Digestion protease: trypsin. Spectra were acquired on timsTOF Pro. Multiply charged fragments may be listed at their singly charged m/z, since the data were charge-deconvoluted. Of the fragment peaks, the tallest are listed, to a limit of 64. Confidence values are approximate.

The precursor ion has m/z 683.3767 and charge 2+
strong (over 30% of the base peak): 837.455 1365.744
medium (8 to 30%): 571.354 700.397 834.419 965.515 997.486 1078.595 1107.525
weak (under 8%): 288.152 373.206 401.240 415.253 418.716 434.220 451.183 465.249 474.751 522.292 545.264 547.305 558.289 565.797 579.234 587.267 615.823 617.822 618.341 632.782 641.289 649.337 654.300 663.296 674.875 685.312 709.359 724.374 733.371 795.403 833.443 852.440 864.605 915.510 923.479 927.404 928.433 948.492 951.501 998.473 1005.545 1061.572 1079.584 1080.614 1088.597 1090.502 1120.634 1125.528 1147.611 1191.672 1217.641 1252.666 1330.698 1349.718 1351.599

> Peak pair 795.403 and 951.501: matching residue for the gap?
The spacing of 156.098 matches arginine (R), whose residue mass is 156.101.

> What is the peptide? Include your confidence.
- SSILQHERPVSI: 0.99

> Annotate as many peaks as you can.
y4 415.253
y5 571.354
y6 700.397
y7 837.455
y8 965.515
y9 1078.595
y10 1191.672
b3 288.152
b4 401.240
b7 795.403
b8 951.501
b10 1147.611
b11^2 617.822
y8-NH3 948.492
y8-NH3^2 474.751
y9-NH3 1061.572
b6-NH3 649.337
b10-NH3^2 565.797
b11-NH3 1217.641
parent-NH3^2 674.875
parent 1365.744

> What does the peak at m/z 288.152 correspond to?
m/z 288.152 is b3: the first 3 residues (SSI), charge 1+.

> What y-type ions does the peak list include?
y4, y5, y6, y7, y8, y9 and y10.

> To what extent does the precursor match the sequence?
The calculated m/z is 683.3779, so the error is -1.7 ppm.